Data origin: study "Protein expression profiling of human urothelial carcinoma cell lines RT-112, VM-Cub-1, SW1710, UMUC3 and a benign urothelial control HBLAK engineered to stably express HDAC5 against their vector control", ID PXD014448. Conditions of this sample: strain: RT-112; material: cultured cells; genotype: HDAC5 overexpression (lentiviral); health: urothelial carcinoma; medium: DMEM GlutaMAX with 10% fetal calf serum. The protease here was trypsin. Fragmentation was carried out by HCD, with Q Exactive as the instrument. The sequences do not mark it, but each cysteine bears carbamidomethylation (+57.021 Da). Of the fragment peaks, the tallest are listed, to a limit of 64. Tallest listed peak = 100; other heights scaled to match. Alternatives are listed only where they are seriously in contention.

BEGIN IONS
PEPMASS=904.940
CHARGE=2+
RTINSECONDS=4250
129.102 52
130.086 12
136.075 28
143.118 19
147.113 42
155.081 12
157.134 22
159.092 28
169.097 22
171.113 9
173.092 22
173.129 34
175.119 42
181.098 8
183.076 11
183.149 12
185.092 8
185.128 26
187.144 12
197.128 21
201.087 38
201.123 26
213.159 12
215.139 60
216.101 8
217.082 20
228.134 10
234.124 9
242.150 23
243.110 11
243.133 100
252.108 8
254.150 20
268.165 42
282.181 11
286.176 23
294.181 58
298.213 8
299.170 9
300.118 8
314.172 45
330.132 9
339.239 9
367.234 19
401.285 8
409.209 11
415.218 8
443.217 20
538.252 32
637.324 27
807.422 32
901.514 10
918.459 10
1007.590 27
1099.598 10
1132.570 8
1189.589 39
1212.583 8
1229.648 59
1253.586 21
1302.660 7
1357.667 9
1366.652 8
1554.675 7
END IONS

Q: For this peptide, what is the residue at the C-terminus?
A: Lysine (K)

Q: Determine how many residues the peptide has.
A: Residue count: 16.

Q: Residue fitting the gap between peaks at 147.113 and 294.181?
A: The peaks are 147.068 apart, matching phenylalanine (F) with residue mass 147.068.

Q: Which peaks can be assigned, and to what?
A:
147.11	y1 +K
294.18	y2 +F
409.21	y3 +D
538.25	y4 +E
637.32	y5 +V
807.42	y7 +GL
1253.59	y11
1366.65	y12 +L
243.13	b2 +LE
314.17	b3 +A
443.22	b4 +E
129.10	y1-18
130.09	y1-17
918.46	y8-17
1132.57	y10-64
1189.59	y11-64
215.14	a2
286.18	a3
415.22	a4
299.17	internal QGL
330.13	internal EAE

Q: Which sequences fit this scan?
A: LEAELGNM(ox)QGLVEDFK (confident)

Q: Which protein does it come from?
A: Keratin, type II cytoskeletal 8 (KRT8, P05787), residues 161 to 176.

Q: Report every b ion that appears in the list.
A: b2, b3 and b4.